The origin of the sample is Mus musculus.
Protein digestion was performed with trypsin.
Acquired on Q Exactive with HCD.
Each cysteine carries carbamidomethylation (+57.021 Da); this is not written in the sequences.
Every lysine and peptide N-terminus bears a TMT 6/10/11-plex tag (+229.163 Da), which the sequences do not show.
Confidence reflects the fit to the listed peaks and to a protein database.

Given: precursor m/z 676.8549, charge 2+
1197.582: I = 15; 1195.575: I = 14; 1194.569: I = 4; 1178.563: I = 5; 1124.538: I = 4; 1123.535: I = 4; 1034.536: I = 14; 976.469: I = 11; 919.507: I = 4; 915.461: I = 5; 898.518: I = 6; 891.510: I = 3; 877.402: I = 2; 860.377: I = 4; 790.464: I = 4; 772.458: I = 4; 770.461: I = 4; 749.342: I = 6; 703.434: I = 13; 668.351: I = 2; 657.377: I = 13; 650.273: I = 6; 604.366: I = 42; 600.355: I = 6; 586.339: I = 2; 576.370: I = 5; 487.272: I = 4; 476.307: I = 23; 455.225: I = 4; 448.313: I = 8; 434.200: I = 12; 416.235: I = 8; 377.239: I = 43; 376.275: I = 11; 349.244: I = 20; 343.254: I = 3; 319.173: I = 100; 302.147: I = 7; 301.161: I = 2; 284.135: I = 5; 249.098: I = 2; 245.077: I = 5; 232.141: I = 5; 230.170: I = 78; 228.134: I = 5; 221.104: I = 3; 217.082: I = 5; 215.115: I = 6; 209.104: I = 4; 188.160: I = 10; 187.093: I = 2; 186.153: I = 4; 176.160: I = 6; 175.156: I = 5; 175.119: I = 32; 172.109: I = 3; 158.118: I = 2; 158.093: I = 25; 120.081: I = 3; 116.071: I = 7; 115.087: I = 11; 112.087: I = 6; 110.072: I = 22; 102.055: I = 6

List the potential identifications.
FVQVSEDSGR (confidence 99%)

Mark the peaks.
175.119 y1
232.141 y2
319.173 y3
434.200 y4
650.273 y6
749.342 y7
877.402 y8
976.469 y9
377.239 b1
476.307 b2
604.366 b3
703.434 b4
790.464 b5
919.507 b6
1034.536 b7
158.093 y1-NH3
215.115 y2-NH3
301.161 y3-H2O
302.147 y3-NH3
860.377 y8-NH3
772.458 b5-H2O
349.244 a1
448.313 a2
576.370 a3
891.510 a6
217.082 internal-SE
228.134 internal-VQ
245.077 internal-ED
102.055 immonium E
112.087 immonium R-NH3
120.081 immonium F
230.170 whole tag

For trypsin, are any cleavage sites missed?
Count: 0.

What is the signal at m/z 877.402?
The peak at m/z 877.402 is assigned to y8, which represents the last 8 residues (QVSEDSGR), charge 1+.

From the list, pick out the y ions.
y1, y2, y3, y4, y6, y7, y8 and y9.

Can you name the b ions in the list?
b1, b2, b3, b4, b5, b6 and b7.